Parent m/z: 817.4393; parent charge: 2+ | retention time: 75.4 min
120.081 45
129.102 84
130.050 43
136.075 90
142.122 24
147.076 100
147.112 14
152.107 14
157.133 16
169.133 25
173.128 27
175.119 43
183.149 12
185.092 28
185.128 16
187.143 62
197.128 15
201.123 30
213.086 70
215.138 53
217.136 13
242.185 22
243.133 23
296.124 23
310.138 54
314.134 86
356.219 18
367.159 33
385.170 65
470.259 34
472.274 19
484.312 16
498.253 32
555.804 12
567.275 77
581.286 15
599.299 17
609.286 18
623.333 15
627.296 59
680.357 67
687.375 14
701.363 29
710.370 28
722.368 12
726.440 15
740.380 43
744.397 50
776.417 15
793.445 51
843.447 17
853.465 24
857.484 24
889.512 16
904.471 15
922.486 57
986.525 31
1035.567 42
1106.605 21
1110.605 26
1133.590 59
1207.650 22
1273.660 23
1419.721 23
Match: LTPDTALEILKEYQ, 99%
Molecular formula: C74H120N16O25; Calculated mass: 1632.8611 Da; Precursor error: +1.8 ppm; Bond coverage: 10 of 13; Taxon: Moorella thermoacetica; Observed mass: 1632.864 Da; Order not shown by the fragments: L1-T2, P3-D4, K11-E12
Matched peaks:
120.081 45 ?
129.102 84 ?
130.050 43 y(1)-NH3
136.075 90 Y immonium
142.122 24 ?
147.076 100 y(1)
147.112 14 ?
152.107 14 ?
157.133 16 int(AL-CO)
169.133 25 ?
173.128 27 ?
175.119 43 ?
183.149 12 ?
185.092 28 int(PD-CO)
185.128 16 int(AL)
187.143 62 a(2)
197.128 15 b(2)-H2O
201.123 30 ?
213.086 70 int(PD)
215.138 53 b(2)
217.136 13 ?
242.185 22 int(LK)
243.133 23 int(LE)
296.124 23 int(TPD-H2O)
310.138 54 y(2)
314.134 86 int(TPD)
356.219 18 int(LEI)
367.159 33 ?
385.170 65 int(PDTA)
470.259 34 ?
472.274 19 ?
484.312 16 int(EILK)
498.253 32 int(PDTAL)
555.804 12 ?
567.275 77 y(4)
581.286 15 b(6)-H2O
599.299 17 b(6)
609.286 18 ?
623.333 15 ?
627.296 59 int(PDTALE)
680.357 67 y(5)
687.375 14 ?
701.363 29 y(12)-H2O++
710.370 28 y(12)++
722.368 12 ?
726.440 15 ?
740.380 43 ?
744.397 50 b(13)++
776.417 15 y(6)-NH3
793.445 51 y(6)
843.447 17 ?
853.465 24 ?
857.484 24 ?
889.512 16 ?
904.471 15 y(7)-H2O
922.486 57 y(7)
986.525 31 ?
1035.567 42 y(8)
1106.605 21 y(9)
1110.605 26 ?
1133.590 59 ?
1207.650 22 y(10)
1273.660 23 ?
1419.721 23 y(12)

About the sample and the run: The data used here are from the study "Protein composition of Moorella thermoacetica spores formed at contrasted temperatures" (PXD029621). Sample source (organism): Moorella thermoacetica ATCC 39073. The sample: strain: ATCC 39073; material: spores; treatment: sporulation at 55 °C; medium: meat liver agar; extract: total spore protein extract. Protein digestion was performed with trypsin. The instrument was Exactive Plus, and the fragmentation method was HCD.